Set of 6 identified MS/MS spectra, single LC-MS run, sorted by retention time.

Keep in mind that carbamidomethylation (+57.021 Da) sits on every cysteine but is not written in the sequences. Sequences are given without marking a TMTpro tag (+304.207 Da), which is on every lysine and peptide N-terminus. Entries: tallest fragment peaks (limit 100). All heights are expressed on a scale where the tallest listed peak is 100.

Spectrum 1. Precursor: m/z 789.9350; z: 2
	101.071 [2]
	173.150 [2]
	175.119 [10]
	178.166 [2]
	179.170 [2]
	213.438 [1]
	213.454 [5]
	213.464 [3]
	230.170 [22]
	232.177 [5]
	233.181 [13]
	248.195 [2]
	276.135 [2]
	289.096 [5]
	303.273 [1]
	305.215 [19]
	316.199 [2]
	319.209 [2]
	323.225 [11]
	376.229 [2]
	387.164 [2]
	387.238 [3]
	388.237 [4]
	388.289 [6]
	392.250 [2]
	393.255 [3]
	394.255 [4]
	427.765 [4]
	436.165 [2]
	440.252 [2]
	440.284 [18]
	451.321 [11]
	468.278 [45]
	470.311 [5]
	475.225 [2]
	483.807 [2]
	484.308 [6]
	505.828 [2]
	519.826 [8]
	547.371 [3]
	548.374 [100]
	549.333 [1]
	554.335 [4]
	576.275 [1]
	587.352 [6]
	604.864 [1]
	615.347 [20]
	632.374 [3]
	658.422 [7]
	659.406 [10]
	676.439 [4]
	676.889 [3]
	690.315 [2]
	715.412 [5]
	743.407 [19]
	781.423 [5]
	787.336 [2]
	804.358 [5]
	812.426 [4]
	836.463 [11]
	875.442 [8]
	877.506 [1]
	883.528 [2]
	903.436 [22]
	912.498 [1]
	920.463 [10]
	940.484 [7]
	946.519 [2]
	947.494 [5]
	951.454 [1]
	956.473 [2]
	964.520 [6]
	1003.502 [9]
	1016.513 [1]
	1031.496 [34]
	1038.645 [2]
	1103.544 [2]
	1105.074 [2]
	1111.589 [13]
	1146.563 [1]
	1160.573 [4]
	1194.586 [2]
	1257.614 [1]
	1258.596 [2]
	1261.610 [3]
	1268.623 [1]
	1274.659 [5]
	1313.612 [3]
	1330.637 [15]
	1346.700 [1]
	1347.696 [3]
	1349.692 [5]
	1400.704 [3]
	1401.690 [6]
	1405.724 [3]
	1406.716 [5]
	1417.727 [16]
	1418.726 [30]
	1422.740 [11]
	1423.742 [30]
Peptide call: YFQCQPK
Certainty: secure, 99%
PTMs: only the fixed ones; Cleavages seen: 6 of 6; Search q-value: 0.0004
Peaks accounted for: immonium Q at 101.071; internal FQ at 276.135; internal QC at 289.096; whole tag at 305.215; internal FQC at 436.165; a1 at 440.284; y1 at 451.321; b1 at 468.278; y2 at 548.374; a2 at 587.352; b2 at 615.347; y3-18 at 658.422; y3-17 at 659.406; y3 at 676.439; a3 at 715.412; b3 at 743.407; precursor-17^2 at 781.423; y4 at 836.463; a4 at 875.442; b4 at 903.436; y5-17 at 947.494; y5 at 964.520; a5 at 1003.502; b5 at 1031.496; y6 at 1111.589

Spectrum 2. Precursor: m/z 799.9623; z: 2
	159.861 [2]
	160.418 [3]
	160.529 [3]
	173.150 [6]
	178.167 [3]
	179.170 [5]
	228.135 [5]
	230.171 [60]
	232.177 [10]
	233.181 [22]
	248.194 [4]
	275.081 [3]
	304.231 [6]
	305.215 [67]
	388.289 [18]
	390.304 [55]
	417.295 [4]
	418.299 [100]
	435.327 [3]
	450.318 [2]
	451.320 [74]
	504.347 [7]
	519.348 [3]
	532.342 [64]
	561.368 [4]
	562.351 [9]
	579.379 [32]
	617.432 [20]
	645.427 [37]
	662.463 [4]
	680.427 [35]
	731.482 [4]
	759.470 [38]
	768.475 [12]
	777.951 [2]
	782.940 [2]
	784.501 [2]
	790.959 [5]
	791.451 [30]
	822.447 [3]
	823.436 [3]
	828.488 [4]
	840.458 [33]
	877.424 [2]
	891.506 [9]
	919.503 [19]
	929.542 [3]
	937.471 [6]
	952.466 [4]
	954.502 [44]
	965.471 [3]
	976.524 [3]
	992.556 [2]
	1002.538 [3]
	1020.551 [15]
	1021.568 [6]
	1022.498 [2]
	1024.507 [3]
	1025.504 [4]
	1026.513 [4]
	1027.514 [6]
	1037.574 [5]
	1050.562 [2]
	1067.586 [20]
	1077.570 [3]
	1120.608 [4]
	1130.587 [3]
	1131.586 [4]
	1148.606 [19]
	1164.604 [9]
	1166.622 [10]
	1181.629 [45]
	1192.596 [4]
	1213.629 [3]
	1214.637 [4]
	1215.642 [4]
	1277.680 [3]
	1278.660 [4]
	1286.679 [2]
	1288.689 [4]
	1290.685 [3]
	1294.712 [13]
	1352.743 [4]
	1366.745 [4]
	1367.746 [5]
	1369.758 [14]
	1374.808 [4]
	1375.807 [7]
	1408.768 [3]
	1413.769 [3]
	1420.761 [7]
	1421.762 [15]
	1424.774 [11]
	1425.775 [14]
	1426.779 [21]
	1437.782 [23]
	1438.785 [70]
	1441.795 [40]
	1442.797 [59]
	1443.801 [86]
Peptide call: INLNCTQK
Certainty: secure, 99%
PTMs: only the fixed ones; Cleavages seen: 7 of 7; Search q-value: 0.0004
Peaks accounted for: internal NL at 228.135; internal NC at 275.081; whole tag at 305.215; a1 at 390.304; b1 at 418.299; y1 at 451.320; a2 at 504.347; b2 at 532.342; y2-18 at 561.368; y2-17 at 562.351; y2 at 579.379; a3 at 617.432; b3 at 645.427; y3 at 680.427; b4 at 759.470; precursor-18^2 at 790.959; precursor-17^2 at 791.451; y4-18 at 822.447; y4-17 at 823.436; y4 at 840.458; a5 at 891.506; b5 at 919.503; y5-17 at 937.471; y5 at 954.502; a6 at 992.556; b6-18 at 1002.538; b6 at 1020.551; y6-17 at 1050.562; y6 at 1067.586; a7 at 1120.608; b7-18 at 1130.587; b7-17 at 1131.586; b7 at 1148.606; y7-17 at 1164.604; y7 at 1181.629

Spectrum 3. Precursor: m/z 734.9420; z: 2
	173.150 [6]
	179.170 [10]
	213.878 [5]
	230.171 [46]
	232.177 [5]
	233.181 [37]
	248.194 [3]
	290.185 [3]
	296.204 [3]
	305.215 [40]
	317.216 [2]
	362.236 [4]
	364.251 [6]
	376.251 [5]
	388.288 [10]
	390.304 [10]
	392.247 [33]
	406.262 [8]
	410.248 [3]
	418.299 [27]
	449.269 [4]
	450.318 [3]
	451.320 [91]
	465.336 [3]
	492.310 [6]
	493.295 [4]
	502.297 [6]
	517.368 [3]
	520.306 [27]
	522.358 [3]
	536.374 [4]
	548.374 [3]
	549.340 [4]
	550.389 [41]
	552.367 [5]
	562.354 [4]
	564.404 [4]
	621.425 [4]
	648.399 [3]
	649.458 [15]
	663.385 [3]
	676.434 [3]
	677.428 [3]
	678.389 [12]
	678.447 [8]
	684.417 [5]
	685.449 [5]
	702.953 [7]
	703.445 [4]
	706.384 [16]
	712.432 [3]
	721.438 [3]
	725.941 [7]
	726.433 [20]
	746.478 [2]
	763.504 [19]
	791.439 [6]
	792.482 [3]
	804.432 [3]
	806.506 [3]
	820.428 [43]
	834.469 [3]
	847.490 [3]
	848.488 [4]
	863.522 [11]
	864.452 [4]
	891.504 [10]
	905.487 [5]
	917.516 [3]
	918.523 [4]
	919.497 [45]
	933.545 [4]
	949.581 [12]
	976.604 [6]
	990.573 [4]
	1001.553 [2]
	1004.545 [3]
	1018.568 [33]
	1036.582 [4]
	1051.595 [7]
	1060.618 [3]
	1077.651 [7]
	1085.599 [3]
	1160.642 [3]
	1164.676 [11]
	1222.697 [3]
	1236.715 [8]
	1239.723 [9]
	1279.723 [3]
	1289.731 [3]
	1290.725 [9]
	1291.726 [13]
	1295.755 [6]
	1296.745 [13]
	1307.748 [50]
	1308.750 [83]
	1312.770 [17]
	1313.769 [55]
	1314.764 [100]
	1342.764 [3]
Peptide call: SQWNVVK
Certainty: secure, 99%
PTMs: only the fixed ones; Cleavages seen: 6 of 6; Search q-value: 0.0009
Peaks accounted for: whole tag at 305.215; a1 at 364.251; b1 at 392.247; y1 at 451.320; a2 at 492.310; b2-18 at 502.297; b2 at 520.306; y2 at 550.389; y3 at 649.458; a3 at 678.389; b3 at 706.384; precursor-18^2 at 725.941; precursor-17^2 at 726.433; y4-17 at 746.478; y4 at 763.504; b4 at 820.428; a5 at 891.504; b5 at 919.497; y5 at 949.581; a6 at 990.573; b6 at 1018.568; y6-17 at 1060.618

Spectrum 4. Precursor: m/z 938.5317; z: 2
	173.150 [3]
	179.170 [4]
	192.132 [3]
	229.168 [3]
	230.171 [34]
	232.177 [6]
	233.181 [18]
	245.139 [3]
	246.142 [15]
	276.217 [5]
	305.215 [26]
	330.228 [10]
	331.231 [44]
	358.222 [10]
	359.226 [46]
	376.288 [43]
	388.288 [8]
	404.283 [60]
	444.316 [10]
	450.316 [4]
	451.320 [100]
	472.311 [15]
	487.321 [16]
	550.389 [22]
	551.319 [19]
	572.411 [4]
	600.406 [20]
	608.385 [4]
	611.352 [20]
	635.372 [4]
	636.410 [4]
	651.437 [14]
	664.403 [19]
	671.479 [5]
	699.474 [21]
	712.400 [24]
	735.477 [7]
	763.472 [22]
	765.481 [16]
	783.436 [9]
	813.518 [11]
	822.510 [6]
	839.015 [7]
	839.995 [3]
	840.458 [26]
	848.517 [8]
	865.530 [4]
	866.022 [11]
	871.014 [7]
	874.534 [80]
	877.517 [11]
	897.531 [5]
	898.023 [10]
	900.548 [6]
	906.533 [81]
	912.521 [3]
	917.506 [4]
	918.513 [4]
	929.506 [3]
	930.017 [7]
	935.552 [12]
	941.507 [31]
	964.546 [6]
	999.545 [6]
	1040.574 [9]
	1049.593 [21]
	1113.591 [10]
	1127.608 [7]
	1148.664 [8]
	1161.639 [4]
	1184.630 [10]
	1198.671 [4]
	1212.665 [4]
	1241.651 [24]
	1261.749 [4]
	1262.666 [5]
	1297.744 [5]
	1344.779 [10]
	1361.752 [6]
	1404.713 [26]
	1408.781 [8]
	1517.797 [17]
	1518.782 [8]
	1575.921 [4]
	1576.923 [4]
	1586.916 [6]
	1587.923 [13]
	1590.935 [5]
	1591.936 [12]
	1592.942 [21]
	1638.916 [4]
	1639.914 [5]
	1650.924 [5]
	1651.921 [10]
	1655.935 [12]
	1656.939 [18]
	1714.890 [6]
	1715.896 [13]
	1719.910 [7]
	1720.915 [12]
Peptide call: VM[Oxidation]LVNSM[Oxidation]NTVK
Certainty: secure, 99%
PTMs: oxidation on M2 and oxidation on M7; Cleavages seen: 10 of 10; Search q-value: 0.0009
Peaks accounted for: whole tag at 305.215; a1 at 376.288; b1 at 404.283; y1 at 451.320; b2-64 at 487.321; y2 at 550.389; b2 at 551.319; b3-64 at 600.406; a3 at 636.410; y3 at 651.437; b3 at 664.403; b4-64 at 699.474; a4 at 735.477; b4 at 763.472; y4 at 765.481; b5-64 at 813.518; y5-64 at 848.517; b5 at 877.517; b6-64 at 900.548; precursor-64^2 at 906.533; y5 at 912.521; precursor-17^2 at 930.017; y6-64 at 935.552; b6 at 964.546; y6 at 999.545; y7-64 at 1049.593; y7 at 1113.591; y8-64 at 1148.664; y8 at 1212.665; y9-64 at 1261.749; b10-64 at 1361.752; y10-64 at 1408.781

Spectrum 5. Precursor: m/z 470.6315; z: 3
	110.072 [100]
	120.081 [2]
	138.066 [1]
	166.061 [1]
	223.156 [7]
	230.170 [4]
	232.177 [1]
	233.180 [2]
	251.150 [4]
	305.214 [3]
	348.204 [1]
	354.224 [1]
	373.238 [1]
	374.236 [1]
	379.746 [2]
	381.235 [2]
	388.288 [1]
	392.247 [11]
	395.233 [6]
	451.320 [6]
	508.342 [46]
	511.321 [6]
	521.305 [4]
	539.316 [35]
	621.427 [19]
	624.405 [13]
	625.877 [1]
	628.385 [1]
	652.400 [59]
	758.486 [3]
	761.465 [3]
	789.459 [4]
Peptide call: SFLHIGK
Certainty: secure, 99%
PTMs: only the fixed ones; Cleavages seen: 6 of 6; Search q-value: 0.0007
Peaks accounted for: immonium H at 110.072; immonium F at 120.081; internal LH-28 at 223.156; internal LH at 251.150; whole tag at 305.214; y4^2 at 379.746; b1 at 392.247; b4^2 at 395.233; y1 at 451.320; y2 at 508.342; a2 at 511.321; b2-18 at 521.305; b2 at 539.316; y3 at 621.427; a3 at 624.405; b3 at 652.400; y4 at 758.486; a4 at 761.465; b4 at 789.459

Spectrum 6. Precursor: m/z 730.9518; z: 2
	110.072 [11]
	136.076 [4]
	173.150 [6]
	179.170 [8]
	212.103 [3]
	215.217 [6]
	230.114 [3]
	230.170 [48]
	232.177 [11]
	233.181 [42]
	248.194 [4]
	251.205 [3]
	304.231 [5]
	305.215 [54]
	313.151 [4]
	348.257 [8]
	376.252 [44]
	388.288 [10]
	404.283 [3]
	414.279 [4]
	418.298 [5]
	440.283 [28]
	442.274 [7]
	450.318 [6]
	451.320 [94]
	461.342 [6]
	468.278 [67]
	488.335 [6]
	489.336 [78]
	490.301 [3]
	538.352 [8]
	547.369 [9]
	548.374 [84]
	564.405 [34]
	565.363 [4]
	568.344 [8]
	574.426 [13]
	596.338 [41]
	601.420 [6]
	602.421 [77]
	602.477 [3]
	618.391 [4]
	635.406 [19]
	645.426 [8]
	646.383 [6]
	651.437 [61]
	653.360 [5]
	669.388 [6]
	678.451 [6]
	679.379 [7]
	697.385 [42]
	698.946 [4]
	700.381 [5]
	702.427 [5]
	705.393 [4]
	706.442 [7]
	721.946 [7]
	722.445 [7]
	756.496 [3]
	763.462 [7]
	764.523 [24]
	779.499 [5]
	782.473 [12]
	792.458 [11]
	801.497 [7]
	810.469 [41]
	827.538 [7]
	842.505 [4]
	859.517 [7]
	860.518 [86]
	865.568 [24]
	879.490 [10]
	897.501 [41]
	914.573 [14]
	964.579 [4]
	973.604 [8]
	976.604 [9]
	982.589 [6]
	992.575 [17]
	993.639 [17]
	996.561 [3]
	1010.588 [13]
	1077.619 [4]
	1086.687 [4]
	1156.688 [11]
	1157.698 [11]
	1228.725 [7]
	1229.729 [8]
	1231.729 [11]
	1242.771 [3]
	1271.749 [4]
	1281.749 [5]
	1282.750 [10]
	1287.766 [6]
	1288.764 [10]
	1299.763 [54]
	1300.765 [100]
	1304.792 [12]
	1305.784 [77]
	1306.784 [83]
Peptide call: YQTLSLK
Certainty: secure, 99%
PTMs: only the fixed ones; Cleavages seen: 6 of 6; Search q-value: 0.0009
Peaks accounted for: immonium Y at 136.076; whole tag at 305.215; a1 at 440.283; y1 at 451.320; b1 at 468.278; y2 at 564.405; a2 at 568.344; b2 at 596.338; y3 at 651.437; a3 at 669.388; b3-18 at 679.379; b3 at 697.385; precursor-18^2 at 721.946; precursor-17^2 at 722.445; y4 at 764.523; a4 at 782.473; b4-18 at 792.458; b4 at 810.469; y5 at 865.568; b5-18 at 879.490; b5 at 897.501; y6-17 at 976.604; a6 at 982.589; b6-18 at 992.575; b6 at 1010.588

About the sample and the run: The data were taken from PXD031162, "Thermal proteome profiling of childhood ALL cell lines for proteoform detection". This sample is of Homo sapiens origin. Thermal proteome profiling of 20 childhood B cell precursor acute lymphoblastic leukemia cell lines was used to detect functional proteoform groups from peptide melting curves and to link proteoform thermal stability to drug sensitivity. Each TMTpro 16-plex set combines eight heating temperatures (41–63 °C) of two cell lines and was deeply fractionated by HiRIEF before LC-MS/MS. The sample: material: cells; health: childhood B cell precursor acute lymphoblastic leukemia; extract: soluble protein after heat treatment; fraction: 56. The proteins had been digested by trypsin. Fragment spectra were generated by HCD and measured on Q Exactive HF.